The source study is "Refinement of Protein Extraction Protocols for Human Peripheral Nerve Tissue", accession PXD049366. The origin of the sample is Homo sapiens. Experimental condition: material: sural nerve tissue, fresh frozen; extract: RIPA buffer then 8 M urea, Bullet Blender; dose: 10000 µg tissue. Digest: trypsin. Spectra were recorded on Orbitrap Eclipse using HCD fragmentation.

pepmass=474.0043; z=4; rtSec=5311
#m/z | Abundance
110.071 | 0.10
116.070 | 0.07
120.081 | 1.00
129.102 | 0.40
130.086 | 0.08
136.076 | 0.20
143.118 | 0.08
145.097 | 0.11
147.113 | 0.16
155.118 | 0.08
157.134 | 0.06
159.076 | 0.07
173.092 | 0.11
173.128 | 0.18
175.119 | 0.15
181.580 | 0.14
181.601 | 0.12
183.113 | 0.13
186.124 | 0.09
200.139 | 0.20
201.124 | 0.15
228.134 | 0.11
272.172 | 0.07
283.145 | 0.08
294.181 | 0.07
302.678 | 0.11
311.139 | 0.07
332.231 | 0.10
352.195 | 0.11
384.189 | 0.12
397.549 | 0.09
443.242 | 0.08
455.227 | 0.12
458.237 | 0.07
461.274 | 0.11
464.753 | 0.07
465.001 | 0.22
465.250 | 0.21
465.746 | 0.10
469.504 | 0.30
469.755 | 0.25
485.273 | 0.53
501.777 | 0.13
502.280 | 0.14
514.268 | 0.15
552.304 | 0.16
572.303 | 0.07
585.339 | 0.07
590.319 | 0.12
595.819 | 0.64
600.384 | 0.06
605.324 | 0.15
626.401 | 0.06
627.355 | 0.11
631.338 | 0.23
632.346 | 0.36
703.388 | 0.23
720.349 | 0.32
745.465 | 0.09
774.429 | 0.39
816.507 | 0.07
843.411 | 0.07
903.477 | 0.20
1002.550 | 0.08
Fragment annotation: 120.08 = imm F, 129.10 = y1-H2O, 130.09 = y1-NH3, 147.11 = y1, 159.08 = internal AS, 173.13 = internal TV-CO, 183.11 = internal TV-H2O, 186.12 = internal GK, 201.12 = internal TV, 332.23 = y3, 352.20 = b6++, 397.55 = y11+++, 443.24 = y8-H2O++, 461.27 = y4, 469.50 = prec-H2O++++, 469.76 = prec-NH3++++, 485.27 = b4, 501.78 = y9++, 502.28 = y9++ 13C, 552.30 = y10++, 572.30 = y5-H2O, 590.32 = y5, 595.82 = y11++, 631.34 = y12++, 632.35 = b5, 703.39 = b6, 774.43 = y7, 903.48 = y8, 1002.55 = y9
Candidates, best first:
- KLQDFASTVEALEEGKK: 99%
Molecular formula: C83H137N21O29
Calculated mass: 1891.9891 Da
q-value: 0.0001
Species: Homo sapiens